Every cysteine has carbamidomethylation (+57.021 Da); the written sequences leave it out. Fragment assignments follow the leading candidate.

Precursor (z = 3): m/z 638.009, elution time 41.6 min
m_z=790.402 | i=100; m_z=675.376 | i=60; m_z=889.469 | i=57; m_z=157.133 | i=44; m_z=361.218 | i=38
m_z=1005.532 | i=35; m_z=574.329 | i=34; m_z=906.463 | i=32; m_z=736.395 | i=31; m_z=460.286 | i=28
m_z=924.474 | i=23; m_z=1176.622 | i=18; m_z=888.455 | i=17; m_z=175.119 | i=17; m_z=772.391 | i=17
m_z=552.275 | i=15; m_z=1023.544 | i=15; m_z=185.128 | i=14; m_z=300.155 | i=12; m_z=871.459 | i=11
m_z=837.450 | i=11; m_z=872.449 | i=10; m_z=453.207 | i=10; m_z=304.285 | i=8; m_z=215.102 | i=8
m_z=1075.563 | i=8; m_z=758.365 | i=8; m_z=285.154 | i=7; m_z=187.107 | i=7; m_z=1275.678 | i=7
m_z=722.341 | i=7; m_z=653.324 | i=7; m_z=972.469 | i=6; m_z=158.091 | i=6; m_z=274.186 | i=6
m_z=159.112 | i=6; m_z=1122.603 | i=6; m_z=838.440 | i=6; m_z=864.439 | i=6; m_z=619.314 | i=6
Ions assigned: 175.12 y1 +R, 274.19 y2 +V, 361.22 y3 +S, 460.29 y4 +V, 574.33 y5 +N, 675.38 y6 +T, 790.40 y7 +D, 889.47 y8 +V, 1075.56 y10 +SV, 1176.62 y11 +T, 1275.68 y12 +V, 864.44 y16^2, 185.13 b2 +AL, 300.16 b3 +D, 736.40 b7, 837.45 b8 +T, 924.47 b9 +S, 1023.54 b10 +V, 1122.60 b11 +V, 619.31 b12^2 +D, 158.09 y1-NH3, 772.39 y7-H2O, 871.46 y8-H2O, 872.45 y8-NH3, 906.46 b9-H2O, 1005.53 b10-H2O, 157.13 a2, 159.11 internal SV-CO, 187.11 internal SV, 215.10 internal VD, 453.21 internal DLSH
Call: ALDLSHVTSVVDTNVSVR (0.99)
Chemical formula: C81H138N24O29; Intensity explained: 89%; Bonds covered: 14 of 17; From protein: L-lactate dehydrogenase (TGGT1_232350, A0A125YWC8); Protein's organism: Toxoplasma gondii; Observed mass: 1911.005 Da; Residues the ladder does not order: A1-L2, L4-H6

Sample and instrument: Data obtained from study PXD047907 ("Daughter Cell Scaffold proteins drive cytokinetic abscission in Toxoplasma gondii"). The material is from Toxoplasma gondii GT1. The study characterises Daughter Cell Scaffold proteins (DCS1, DCS2, PP2A-B2/DCS3) needed for cytokinetic abscission in Toxoplasma gondii tachyzoites. HA-tagged auxin-degradable strains and the parental Tir1 strain were used in anti-HA co-immunoprecipitations, with input and bound fractions analysed by mass spectrometry to find interacting partners. Experimental condition: material: tachyzoites. enzyme=trypsin. These spectra were measured on Q Exactive.